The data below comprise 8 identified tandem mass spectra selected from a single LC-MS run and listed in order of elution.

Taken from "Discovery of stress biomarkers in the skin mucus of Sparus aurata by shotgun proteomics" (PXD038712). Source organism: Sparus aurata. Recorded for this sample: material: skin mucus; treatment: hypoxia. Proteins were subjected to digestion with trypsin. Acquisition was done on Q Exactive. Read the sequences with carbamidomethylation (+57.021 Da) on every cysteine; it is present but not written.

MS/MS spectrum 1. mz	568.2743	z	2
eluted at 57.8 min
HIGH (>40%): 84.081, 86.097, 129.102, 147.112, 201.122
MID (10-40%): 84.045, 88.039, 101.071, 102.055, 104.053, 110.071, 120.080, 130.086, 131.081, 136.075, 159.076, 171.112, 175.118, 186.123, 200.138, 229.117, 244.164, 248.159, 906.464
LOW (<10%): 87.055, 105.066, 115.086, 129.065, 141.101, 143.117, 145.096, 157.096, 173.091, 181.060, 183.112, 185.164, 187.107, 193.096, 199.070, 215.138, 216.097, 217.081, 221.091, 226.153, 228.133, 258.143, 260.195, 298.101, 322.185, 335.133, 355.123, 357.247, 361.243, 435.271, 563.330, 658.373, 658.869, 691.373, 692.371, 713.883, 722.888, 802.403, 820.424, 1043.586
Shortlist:
#1 EDAGAEQIFR: 0.99
Protein: Unc-45 myosin chaperone A (UNC45A, A0A671Y9B2)
Fragment assignments: imm. E-H2O = 84.045 | imm. L/I = 86.097 | imm. D = 88.039 | imm. Q = 101.071 | a1 = 102.055 | imm. F = 120.080 | y1 = 175.118 | a2 = 217.081 | b3-H2O = 298.101 | y2 = 322.185 | b4-H2O = 355.123 | y3 = 435.271 | y4 = 563.330 | y5 = 692.371 | y7 = 820.424

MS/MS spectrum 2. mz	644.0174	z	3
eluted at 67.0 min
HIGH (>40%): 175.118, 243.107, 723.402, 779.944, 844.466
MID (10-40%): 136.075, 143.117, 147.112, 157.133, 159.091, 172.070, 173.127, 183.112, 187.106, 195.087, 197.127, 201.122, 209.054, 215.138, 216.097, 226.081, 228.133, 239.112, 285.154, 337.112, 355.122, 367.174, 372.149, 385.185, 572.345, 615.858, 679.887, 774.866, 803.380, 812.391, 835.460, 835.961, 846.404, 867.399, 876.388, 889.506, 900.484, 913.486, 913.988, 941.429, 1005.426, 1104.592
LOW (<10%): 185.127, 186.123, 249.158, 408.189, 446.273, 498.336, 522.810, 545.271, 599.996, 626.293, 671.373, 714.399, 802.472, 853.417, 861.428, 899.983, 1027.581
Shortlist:
#1 NQELSQSVTSTTRPLLR: 0.99
Protein: TATA element modulatory factor 1 (TMF1, A0A671V7W7)
Fragment assignments: internal-LS-CO = 173.127 | y1 = 175.118 | internal-LS-H2O = 183.112 | internal-SV = 187.106 | internal-LS = 201.122 | internal-SQ = 216.097 | b2-NH3 = 226.081 | b2 = 243.107 | b3-NH3 = 355.122 | b3 = 372.149 | y4 = 498.336 | y9++ = 522.810 | y10++ = 572.345 | y11++ = 615.858 | y12-NH3++ = 671.373 | y12++ = 679.887 | y13-H2O++ = 714.399 | y13++ = 723.402 | y14++ = 779.944 | y15-H2O++ = 835.460 | y15-H2O++ isotope = 835.961 | y15++ = 844.466 | y16-NH3++ = 899.983 | y16-NH3++ isotope = 900.484 | y9-NH3 = 1027.581

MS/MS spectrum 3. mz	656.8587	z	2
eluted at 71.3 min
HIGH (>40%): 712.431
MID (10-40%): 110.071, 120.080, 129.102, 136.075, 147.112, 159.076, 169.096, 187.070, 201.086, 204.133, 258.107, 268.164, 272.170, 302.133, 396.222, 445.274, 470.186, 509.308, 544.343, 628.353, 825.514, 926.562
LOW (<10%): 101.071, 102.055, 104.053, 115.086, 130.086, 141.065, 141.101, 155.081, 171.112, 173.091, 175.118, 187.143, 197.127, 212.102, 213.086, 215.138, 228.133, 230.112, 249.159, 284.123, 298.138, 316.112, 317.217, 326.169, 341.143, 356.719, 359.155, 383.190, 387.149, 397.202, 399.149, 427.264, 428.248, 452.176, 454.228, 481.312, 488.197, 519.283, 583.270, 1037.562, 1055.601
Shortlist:
#1 ADAETLPAVQIGK: 0.99
Protein: 3'-phosphoadenosine 5'-phosphosulfate synthase 1 (PAPSS1, A0A671WZ79)
Fragment assignments: imm. Q = 101.071 | imm. E = 102.055 | y1-H2O = 129.102 | y1-NH3 = 130.086 | internal-PA-CO = 141.101 | y1 = 147.112 | a2 = 159.076 | internal-PA = 169.096 | internal-AV = 171.112 | internal-AE-CO = 173.091 | b2 = 187.070 | internal-TL-CO = 187.143 | internal-TL-H2O = 197.127 | internal-AE = 201.086 | y2 = 204.133 | internal-TL = 215.138 | internal-VQ = 228.133 | a3 = 230.112 | b3 = 258.107 | internal-PAV = 268.164 | internal-AET-H2O = 284.123 | internal-AET = 302.133 | internal-DAE = 316.112 | y3 = 317.217 | y7++ = 356.719 | a4 = 359.155 | b4 = 387.149 | internal-PAVQ = 396.222 | y4-H2O = 427.264 | y4-NH3 = 428.248 | y4 = 445.274 | b5-H2O = 470.186 | b5 = 488.197 | internal-PAVQI = 509.308 | y5 = 544.343 | b6-H2O = 583.270 | y7 = 712.431 | y8 = 825.514 | y9 = 926.562 | y10 = 1055.601

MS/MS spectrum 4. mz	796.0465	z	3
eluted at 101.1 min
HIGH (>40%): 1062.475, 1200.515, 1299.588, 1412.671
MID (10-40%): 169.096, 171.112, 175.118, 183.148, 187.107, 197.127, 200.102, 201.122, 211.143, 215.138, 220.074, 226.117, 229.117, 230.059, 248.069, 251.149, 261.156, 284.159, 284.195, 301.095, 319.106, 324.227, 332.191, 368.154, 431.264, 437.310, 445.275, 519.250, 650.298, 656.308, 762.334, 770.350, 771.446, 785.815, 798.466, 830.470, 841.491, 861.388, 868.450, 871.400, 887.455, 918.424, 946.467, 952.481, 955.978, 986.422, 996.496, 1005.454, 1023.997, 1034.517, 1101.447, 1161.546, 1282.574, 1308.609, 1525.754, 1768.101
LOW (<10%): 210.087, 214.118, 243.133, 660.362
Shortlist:
#1 CSAGTSSPLLLVVDDTNHTQDR: 0.99
Protein: 2',3'-cyclic-nucleotide 3'-phosphodiesterase (cnp, A0A671XM69)
Fragment assignments: y1 = 175.118 | internal-PL-CO = 183.148 | internal-PL = 211.143 | a2 = 220.074 | b2-H2O = 230.059 | b2 = 248.069 | b3-H2O = 301.095 | b3 = 319.106 | internal-PLL = 324.227 | internal-PLLL = 437.310 | y4 = 519.250 | y11++ = 650.298 | y5 = 656.308 | y6 = 770.350 | y15++ = 868.450 | y7 = 871.400 | y17-H2O++ = 946.467 | y8 = 986.422 | y19++ = 1034.517 | y9 = 1101.447 | y10 = 1200.515 | y11 = 1299.588 | y12 = 1412.671 | y13 = 1525.754

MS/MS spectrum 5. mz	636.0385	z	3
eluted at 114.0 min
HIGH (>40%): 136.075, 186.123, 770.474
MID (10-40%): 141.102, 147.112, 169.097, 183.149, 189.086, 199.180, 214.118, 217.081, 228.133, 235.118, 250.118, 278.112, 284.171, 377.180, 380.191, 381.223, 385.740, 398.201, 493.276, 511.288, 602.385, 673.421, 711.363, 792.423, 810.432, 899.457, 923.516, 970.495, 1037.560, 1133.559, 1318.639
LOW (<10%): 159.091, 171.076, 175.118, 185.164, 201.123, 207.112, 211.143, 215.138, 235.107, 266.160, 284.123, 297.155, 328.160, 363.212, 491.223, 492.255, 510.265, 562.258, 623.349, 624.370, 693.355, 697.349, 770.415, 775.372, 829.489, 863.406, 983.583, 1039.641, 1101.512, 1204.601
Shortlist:
#1 IPPSSAGTVLNVPAGATILK: 0.90
Protein: Host cell factor 1 (hcfc1a, A0A671W569)
Fragment assignments: y1 = 147.112 | a2 = 183.149 | b2 = 211.143 | internal-PAGA = 297.155 | y8++ = 385.740 | internal-PAGAT = 398.201 | internal-PAGATI = 511.288 | y6 = 602.385 | y7 = 673.421 | b8-H2O = 693.355 | b8 = 711.363 | y8 = 770.474 | b9-H2O = 792.423 | b9 = 810.432 | b10 = 923.516 | y10 = 983.583 | b11 = 1037.560
Probably co-isolated: NVNYVNAYAEFIEPHK (3+), giving b2 = 214.118 | y2 = 284.171 | b3 = 328.160 | y3 = 381.223 | b4 = 491.223 | y4 = 510.265 | y5 = 623.349 | y6 = 770.415 | b7 = 775.372 | y7 = 899.457 | y8 = 970.495 | y9 = 1133.559 | y10 = 1204.601 | y11 = 1318.639

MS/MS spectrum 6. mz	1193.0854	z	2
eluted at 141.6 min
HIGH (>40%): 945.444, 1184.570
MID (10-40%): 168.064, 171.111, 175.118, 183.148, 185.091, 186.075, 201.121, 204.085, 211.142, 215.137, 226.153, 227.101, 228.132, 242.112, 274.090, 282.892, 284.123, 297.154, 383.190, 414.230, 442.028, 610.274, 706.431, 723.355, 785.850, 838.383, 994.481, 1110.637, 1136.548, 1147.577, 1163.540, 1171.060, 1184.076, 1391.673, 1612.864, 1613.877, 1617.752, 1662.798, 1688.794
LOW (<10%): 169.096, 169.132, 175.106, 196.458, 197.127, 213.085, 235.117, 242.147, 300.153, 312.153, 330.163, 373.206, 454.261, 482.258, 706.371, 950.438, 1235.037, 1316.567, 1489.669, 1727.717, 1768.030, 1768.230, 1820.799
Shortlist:
#1 LPIGDVATQYFADRDLFCAGR: 0.90
Protein: T-complex protein 1 subunit eta (CCT7, A0A671TU70)
Fragment assignments: internal-IG = 171.111 | y1 = 175.118 | a2 = 183.148 | b2 = 211.142 | internal-PIGD = 383.190 | internal-PIGDV = 482.258 | y5 = 610.274 | y6 = 723.355 | y7 = 838.383 | y16++ = 945.444 | y8 = 994.481 | precursor-H2O++ = 1184.076 | precursor-NH3++ = 1184.570 | b13 = 1391.673 | b15 = 1662.798

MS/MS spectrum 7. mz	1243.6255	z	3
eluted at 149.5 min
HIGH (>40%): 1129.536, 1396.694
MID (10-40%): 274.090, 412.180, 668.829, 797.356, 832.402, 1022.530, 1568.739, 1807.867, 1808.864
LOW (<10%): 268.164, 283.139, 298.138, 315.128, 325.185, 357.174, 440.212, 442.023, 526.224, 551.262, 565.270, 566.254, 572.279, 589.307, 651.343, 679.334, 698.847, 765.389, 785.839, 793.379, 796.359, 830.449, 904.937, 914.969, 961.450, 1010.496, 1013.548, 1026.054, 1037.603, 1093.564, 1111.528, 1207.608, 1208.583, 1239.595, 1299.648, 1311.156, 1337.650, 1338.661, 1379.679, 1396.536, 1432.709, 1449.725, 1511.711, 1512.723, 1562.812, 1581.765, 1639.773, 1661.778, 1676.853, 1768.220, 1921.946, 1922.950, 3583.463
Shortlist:
#1 SSAPPPCVTLSGIANELLNPAAGDPGIPAEGWQQWK: 0.90
Protein: G kinase anchoring protein 1 (GKAP1, A0A671V6F0)
Fragment assignments: internal-PGI = 268.164 | internal-NPA = 283.139 | internal-PAE = 298.138 | internal-ANE = 315.128 | internal-LNP = 325.185 | internal-NEL = 357.174 | internal-PAAGD = 412.180 | b5 = 440.212 | internal-PPPCV = 551.262 | y9++ = 565.270 | y4-NH3 = 572.279 | y4 = 589.307 | y12++ = 698.847 | b8 = 796.359 | y6 = 832.402 | y7 = 961.450 | b10 = 1010.496 | y9-H2O = 1111.528 | y9 = 1129.536 | y11 = 1299.648 | b14 = 1338.661 | y12-NH3 = 1379.679 | y12 = 1396.694 | y13 = 1511.711 | y13 isotope = 1512.723 | y14 = 1568.739 | b16 = 1581.765 | y15 = 1639.773 | y17 = 1807.867 | y17 isotope = 1808.864 | b19 = 1921.946 | b19 isotope = 1922.950

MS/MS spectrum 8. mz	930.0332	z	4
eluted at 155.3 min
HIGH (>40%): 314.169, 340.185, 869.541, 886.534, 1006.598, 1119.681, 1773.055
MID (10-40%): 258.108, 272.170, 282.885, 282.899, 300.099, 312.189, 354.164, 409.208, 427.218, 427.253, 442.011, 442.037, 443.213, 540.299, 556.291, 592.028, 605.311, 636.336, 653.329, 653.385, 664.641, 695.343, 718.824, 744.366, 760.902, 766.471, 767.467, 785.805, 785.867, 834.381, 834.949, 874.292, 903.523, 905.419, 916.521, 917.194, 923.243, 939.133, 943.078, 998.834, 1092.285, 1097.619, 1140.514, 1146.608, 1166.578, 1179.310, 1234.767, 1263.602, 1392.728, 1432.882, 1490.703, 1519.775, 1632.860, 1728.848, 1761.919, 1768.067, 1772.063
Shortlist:
#1 IAELEMGLLHLQQNIEIPEISLLIHPIITNIAK: 0.90
Protein: Cytoplasmic dynein 1 heavy chain 1 (DYNC1H1, A0A671V6I0)
Fragment assignments: b3 = 314.169 | internal-EIP = 340.185 | internal-PEIS = 427.218 | b4 = 427.253 | internal-AELE = 443.213 | internal-PEISL = 540.299 | b5 = 556.291 | internal-PEISLL = 653.385 | y8 = 869.541 | y16++ = 886.534 | y24+++ = 916.521 | y17++ = 943.078 | y9 = 1006.598 | y29+++ = 1097.619 | y10 = 1119.681 | y13 = 1432.882 | y16 = 1772.063 | y16 isotope = 1773.055